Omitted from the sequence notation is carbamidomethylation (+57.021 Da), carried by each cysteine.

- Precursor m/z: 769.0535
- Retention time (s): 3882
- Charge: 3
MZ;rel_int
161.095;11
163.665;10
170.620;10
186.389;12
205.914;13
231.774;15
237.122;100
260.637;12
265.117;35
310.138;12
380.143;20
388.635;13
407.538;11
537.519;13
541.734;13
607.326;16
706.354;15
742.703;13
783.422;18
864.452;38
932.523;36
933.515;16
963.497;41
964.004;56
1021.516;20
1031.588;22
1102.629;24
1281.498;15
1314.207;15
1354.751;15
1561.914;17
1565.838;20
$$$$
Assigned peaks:
m/z 706.354: y6
m/z 932.523: y8 +II
m/z 1031.588: y9 +V
m/z 1102.629: y10 +A
m/z 864.452: y15++
m/z 963.497: y17++ +PT
m/z 265.117: b2 +TY
m/z 380.143: b3 +D
m/z 237.122: a2
m/z 964.004: y17++ isotope
Putative peptide: TYDPTYGYELAVIIQDGMKK [90%]
PTMs: none
Mass error: +1.7 ppm
Bonds covered: 7 of 19
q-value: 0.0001
Precursor neutral mass: 2304.139 Da

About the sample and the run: The protein sample was treated with trypsin for digestion. How were the spectra acquired? On Orbitrap Fusion Lumos, using HCD.